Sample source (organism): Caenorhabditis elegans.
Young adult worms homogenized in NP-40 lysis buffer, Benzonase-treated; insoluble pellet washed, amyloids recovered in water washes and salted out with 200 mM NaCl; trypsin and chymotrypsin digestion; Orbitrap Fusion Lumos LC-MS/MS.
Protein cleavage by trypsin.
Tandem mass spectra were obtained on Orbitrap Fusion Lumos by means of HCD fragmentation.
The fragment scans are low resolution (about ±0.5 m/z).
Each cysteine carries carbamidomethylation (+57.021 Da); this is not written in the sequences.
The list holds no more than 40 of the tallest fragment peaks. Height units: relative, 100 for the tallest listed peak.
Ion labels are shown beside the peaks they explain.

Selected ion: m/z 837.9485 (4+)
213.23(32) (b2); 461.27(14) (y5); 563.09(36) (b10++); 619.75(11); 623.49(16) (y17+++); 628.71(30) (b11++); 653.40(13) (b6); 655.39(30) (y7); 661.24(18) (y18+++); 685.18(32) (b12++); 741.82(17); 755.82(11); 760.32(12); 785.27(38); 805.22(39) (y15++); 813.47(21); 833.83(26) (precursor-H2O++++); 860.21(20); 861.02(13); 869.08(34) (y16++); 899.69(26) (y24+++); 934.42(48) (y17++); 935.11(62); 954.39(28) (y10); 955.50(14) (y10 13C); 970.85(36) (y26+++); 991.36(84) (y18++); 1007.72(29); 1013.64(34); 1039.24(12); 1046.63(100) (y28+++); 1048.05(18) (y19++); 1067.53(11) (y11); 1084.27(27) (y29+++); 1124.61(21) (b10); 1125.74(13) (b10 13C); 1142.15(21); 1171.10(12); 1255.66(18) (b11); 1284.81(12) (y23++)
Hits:
  VLVQNVKDLDMLLMQSYKYIGEIGHGVSAK [very high, 99%]
Modified residues: none
Molecular formula: C150H246N38O44S2
Error: +0.8 ppm
Explained intensity: 71%
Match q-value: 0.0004
From protein: 60S ribosomal protein L32 (rpl-32, Q22716)
Protein positions: 76-105
Protein's organism: Caenorhabditis elegans
Observed mass: 3347.765 Da
Order not shown by the fragments: V3-Q4, N5-V6, D8-D10, S16-Y19, G21-I23, G24-H25, G26-K30